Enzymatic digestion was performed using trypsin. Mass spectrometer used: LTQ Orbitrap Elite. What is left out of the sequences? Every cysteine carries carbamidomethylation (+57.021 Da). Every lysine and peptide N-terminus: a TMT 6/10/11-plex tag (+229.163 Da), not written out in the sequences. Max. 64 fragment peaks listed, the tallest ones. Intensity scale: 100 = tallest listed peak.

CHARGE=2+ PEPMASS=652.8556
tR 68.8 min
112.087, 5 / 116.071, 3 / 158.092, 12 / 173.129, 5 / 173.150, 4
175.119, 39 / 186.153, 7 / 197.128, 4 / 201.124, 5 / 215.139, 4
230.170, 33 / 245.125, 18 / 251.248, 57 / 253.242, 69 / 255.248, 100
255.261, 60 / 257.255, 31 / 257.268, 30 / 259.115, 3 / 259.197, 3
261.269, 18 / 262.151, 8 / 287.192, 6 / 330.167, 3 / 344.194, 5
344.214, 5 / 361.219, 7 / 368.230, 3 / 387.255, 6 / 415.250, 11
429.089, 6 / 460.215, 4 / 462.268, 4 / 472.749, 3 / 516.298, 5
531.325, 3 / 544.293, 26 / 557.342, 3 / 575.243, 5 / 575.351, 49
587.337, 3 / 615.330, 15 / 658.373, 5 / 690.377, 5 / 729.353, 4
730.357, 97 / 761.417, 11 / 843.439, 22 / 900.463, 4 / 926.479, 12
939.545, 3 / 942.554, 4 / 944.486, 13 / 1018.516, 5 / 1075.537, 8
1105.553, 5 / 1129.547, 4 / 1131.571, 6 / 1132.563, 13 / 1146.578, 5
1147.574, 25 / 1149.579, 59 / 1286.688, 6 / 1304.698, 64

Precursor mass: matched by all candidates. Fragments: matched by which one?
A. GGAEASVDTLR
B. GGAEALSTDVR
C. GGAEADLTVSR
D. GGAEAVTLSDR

Selected: C, GGAEADLTVSR.

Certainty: 99%
Peak assignments: [(730.357, "b6"), (1304.698, "p"), (575.351, "y5"), (175.119, "y1"), (230.170, "cleaved tag"), (544.293, "b4"), (843.439, "b7"), (245.125, "y2-NH3"), (615.330, "b5"), (944.486, "b8"), (926.479, "b8-H2O"), (158.092, "y1-NH3"), (415.250, "b3"), (761.417, "y7"), (262.151, "y2"), (361.219, "y3"), (387.255, "a3"), (287.192, "b1"), (516.298, "a4"), (690.377, "y6"), (112.087, "imm R-NH3"), (1018.516, "y10"), (344.194, "y3-NH3"), (344.214, "b2"), (462.268, "y4"), (557.342, "y5-H2O"), (259.197, "a1"), (330.167, "int. DLT"), (587.337, "a5")]